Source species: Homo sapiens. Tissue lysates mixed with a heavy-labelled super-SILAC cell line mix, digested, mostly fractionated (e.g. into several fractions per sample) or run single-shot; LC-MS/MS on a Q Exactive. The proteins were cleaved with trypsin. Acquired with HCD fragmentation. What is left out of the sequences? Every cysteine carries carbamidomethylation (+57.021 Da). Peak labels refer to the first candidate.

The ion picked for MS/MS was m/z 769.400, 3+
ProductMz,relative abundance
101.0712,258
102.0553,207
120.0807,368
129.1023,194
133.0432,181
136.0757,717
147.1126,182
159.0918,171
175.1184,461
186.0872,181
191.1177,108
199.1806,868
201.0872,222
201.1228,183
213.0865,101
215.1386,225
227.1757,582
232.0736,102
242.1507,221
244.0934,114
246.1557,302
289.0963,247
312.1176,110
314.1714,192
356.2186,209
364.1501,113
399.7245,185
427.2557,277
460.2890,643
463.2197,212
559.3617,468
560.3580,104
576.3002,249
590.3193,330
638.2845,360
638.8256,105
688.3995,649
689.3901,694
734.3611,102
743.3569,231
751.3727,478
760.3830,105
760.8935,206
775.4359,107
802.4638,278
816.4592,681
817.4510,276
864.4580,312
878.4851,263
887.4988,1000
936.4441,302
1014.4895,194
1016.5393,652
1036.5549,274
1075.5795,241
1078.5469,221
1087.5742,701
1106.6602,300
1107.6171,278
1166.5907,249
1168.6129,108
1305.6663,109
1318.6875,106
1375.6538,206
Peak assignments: y1+ 175.1184; y2+ 246.1557; y4+ 460.2890; y5+ 559.3617; y6+ 688.3995; y7+ 816.4592; y8+ 887.4988; y9+ 1016.5393; y10+ 1087.5742; y12+ 1375.6538; b2+ 227.1757; b3+ 356.2186; b4+ 427.2557; b5+ 590.3193; b6+ 689.3901; y7-H2O++ 399.7245; y13-H2O++ 743.3569; a2+ 199.1806; internal-EA 201.0872; internal-VT 201.1228; internal-TI 215.1386; internal-IQ 242.1507; internal-QC 289.0963; internal-IEA 314.1714; internal-EAY 364.1501; internal-EAYV 463.2197; imm(Q) 101.0712; imm(E) 102.0553; imm(C(cam)) 133.0432; imm(Y) 136.0757
Call: LIEAYVIQCQAEAQEVTIAR as its M+1 isotope
Reliability: probable, 85%
Molecular formula: C100H165N27O33S
Share of listed intensity explained: 64%
Bonds covered: 15 of 19
Source protein: BRO1 domain-containing protein BROX (BROX, Q5VW32)
Location: 179-198
Species: Homo sapiens
Precursor neutral mass: 2305.178 Da (M+1 peak)